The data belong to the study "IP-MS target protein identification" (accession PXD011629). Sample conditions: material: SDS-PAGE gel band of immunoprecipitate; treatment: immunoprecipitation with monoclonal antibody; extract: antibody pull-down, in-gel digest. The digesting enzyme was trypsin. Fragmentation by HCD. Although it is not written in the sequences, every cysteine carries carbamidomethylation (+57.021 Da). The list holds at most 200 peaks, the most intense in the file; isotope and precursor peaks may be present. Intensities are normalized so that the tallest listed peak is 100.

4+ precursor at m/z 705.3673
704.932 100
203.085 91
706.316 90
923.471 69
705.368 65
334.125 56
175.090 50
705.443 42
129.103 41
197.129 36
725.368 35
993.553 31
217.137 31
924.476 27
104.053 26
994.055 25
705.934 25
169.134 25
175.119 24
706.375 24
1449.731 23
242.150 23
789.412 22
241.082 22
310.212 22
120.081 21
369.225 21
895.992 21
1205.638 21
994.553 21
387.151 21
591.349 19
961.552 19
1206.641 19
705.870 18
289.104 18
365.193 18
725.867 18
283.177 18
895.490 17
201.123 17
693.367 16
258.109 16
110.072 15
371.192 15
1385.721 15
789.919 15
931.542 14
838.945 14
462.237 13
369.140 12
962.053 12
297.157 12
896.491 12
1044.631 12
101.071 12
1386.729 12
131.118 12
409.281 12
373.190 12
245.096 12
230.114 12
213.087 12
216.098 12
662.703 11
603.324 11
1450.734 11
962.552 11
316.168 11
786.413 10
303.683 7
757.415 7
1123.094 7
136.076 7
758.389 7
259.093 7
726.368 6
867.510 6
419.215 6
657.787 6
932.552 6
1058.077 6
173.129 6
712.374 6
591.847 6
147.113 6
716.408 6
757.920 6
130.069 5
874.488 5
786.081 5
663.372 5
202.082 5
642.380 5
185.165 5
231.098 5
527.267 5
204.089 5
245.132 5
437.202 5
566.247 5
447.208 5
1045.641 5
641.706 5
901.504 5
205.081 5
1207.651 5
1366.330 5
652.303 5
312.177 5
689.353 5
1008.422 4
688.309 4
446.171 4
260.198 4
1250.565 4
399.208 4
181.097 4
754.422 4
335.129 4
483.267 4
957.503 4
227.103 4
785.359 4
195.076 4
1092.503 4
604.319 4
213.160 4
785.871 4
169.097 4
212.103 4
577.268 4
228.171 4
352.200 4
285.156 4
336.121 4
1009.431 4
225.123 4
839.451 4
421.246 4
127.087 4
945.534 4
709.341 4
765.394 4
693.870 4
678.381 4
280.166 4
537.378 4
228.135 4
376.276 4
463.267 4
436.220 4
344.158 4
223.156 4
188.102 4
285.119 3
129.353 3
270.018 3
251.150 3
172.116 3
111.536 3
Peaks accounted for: y1 +R = 175.119, y3 +PP = 369.225, y4 +N = 483.267, y6 +TQ = 712.374, y8 +PN = 923.471, y8++ = 462.237, y11 +PGK = 1205.638, y11++ = 603.324, y13 +PM(ox) = 1449.731, y13++ = 725.368, y14++ +K = 789.412, y15++ +V = 838.945, y16++ +I = 895.490, y18++ +PV = 993.553, y18+++ = 662.703, y19++ +E = 1058.077, b2 +MA = 203.085, b3 +M = 334.125, b4 +L = 447.208, y3-NH3 = 352.200, y13-CH4SO = 1385.721, y13-CH4SO++ = 693.367, y14-CH4SO++ = 757.415, y18-CH4SO++ = 961.552, a2 = 175.090, a4 = 419.215, precursor++++ = 705.368, internal PGK = 283.177, internal PVI = 310.212, internal AML = 316.168, internal NTQ = 344.158, internal QEE-H2O = 369.140, internal LQE = 371.192, internal MLQ = 373.190, internal QEE = 387.151, internal PVIV = 409.281, internal PM(ox)PGK = 527.267, internal PVIVK = 537.378, internal PNTQNP = 652.303, Q immonium = 101.071, M immonium = 104.053, b2 13C = 204.089, b3 13C = 335.129, y13-CH4SO++ 13C = 693.870, y13++ 13C = 725.867, y13++ 13C2 = 726.368, y14-CH4SO++ 13C = 757.920, y14++ 13C = 789.919, y15++ 13C = 839.451, y16++ 13C = 895.992, y16++ 13C2 = 896.491, y8 13C = 924.476, y18-CH4SO++ 13C = 962.053, y18-CH4SO++ 13C2 = 962.552, y18++ 13C = 994.055, y18++ 13C2 = 994.553, y11 13C = 1206.641, y11 13C2 = 1207.651, y13-CH4SO 13C = 1386.729, y13 13C = 1450.734
Proposed sequence: MAMLQEEPVIVKPM(ox)PGKPNTQNPPR
How sure: near certain
Mods: oxidation on M14
Monoisotopic mass: 2817.4340 Da
Precursor mass error: +2.2 ppm
Cleavages seen: 15 of 24
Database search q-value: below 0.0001
Taxon: Homo sapiens
Probable second peptide in the scan: VQHITDATLAIVK (2+, m/z 704.91): y1 = 147.113, b2 = 228.135, b3 = 365.193, b7 = 765.394, y9 = 931.542, y10 = 1044.631